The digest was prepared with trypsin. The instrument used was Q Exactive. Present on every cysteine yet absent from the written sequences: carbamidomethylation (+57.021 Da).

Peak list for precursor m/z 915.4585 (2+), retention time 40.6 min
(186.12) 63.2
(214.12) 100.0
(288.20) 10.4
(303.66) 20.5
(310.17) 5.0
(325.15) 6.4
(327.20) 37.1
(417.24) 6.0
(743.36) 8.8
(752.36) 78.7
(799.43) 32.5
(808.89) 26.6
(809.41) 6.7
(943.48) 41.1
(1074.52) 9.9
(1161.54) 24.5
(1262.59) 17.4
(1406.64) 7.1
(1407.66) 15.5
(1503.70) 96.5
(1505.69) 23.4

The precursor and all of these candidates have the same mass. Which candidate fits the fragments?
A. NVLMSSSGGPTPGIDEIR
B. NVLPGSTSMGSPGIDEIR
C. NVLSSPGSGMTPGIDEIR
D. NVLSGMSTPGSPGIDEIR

It is B, NVLPGSTSMGSPGIDEIR.

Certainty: confident, 99%
Fragment ions:
186.12: a2
214.12: b2
288.20: y2
310.17: b3-NH3
327.20: b3
417.24: y3
743.36: y15-H2O 2+
752.36: y15 2+
799.43: y7
808.89: y16 2+
943.48: y9
1074.52: y10
1161.54: y11
1262.59: y12
1406.64: y14
1503.70: y15